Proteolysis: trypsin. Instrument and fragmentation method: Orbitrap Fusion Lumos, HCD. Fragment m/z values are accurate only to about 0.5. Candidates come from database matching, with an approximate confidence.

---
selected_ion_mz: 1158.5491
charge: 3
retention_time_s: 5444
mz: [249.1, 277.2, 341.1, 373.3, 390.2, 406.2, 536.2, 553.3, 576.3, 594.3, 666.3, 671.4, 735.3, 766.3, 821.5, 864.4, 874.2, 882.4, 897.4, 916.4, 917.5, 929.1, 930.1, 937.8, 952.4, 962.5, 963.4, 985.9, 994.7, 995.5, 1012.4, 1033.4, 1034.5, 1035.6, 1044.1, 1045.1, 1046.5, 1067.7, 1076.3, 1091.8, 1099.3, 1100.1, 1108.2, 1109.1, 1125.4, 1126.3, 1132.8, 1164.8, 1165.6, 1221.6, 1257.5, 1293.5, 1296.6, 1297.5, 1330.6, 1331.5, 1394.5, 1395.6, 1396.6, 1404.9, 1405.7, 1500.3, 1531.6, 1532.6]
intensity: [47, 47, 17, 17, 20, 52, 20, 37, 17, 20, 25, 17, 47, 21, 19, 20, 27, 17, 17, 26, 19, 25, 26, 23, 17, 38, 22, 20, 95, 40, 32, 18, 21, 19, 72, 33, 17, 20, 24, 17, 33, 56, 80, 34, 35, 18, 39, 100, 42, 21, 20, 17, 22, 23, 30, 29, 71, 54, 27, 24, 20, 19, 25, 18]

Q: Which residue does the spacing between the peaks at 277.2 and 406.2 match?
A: The gap amounts to 129.0; the matching residue is glutamate (E) at residue mass 129.0.

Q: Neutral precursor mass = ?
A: Subtract 1.00728 from the m/z and multiply the result by 3: 3472.625 Da.

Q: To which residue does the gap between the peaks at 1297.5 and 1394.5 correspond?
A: The gap amounts to 97.0; the matching residue is proline (P) at residue mass 97.1.

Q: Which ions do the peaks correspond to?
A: 536.2: y5+ | 735.3: y7+ +AQ | 1125.4: y11+ | 1297.5: y13+ +GD | 1394.5: y14+ +P | 1531.6: y15+ +H | 766.3: y15++ | 874.2: y17++ +SK | 994.7: y19++ +LQ | 1044.1: y20++ +V | 1108.2: y21++ +Q | 1164.8: y22++ +I | 1221.6: y23++ +I | 1296.6: y24++ +C(+47.98) | 1404.9: y26++ +SE | 277.2: b2+ +YL | 406.2: b3+ +E | 553.3: b4+ +F | 666.3: b5+ +I | 882.4: b7+ +SE | 1033.4: b8+ +C(+47.98) | 390.2: y3-H2O+ | 821.5: y16-H2O++ | 929.1: y18-H2O++ | 249.1: a2+ | 864.4: b7-H2O+ or b14++ | 937.8: y18++ or b25+++ | 1126.3: y11+ M+1 | 1395.6: y14+ M+1 | 1532.6: y15+ M+1

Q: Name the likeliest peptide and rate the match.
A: YLEFISEC(+47.98)IIQVLQSKHPGDFGADAQGAM(+15.99)NK
Certainty: highly likely, 85%
Alternatives: -

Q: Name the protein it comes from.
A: Myoglobin (MB, P02144), residues 104 to 134.

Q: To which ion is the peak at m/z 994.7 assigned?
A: What appears at m/z 994.7 is y19++, namely the last 19 residues (LQSKHPGDFGADAQGAMNK), charge 2+.

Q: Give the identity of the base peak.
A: Ion y22++ is the peak at m/z 1164.8: the last 22 residues (IQVLQSKHPGDFGADAQGAMNK), charge 2+.

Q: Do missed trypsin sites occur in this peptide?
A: Missed cleavage count: 1; located after K16.